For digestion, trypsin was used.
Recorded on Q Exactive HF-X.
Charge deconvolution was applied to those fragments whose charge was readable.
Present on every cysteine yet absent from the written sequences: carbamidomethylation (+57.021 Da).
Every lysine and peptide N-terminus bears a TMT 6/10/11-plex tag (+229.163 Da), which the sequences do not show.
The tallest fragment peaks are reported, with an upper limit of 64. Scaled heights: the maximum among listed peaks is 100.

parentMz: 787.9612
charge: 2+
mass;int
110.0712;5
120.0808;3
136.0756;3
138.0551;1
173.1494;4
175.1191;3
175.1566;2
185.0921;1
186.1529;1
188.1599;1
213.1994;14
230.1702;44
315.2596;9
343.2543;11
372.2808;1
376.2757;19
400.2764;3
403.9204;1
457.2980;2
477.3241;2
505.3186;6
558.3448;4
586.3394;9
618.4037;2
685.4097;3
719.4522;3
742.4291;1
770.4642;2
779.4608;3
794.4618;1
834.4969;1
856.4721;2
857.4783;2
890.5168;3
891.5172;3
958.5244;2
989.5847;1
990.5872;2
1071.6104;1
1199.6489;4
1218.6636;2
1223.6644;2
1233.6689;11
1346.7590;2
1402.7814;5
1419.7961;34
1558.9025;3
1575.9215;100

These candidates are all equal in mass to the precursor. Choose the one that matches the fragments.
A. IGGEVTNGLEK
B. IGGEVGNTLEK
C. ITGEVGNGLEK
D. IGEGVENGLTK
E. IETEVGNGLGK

IGGEVGNTLEK, listed as B. The matched b and y ions number 11 for A, 14 for B, 5 for C, 9 for D and 3 for E.

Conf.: secure, 99%
Assignments: {"tag ion": 230.1702, "y_1": 376.2757, "b_1": 343.2543, "b_4": 586.3394, "a_1": 315.2596, "y_2": 505.3186, "a_4": 558.3448, "b_10": 1199.6489, "b_2": 400.2764, "y_4": 719.4522, "y_6": 890.5168, "b_5": 685.4097, "b_3": 457.2980, "b_7": 856.4721, "y_3": 618.4037, "a_2": 372.2808, "b_6": 742.4291, "y_7": 989.5847}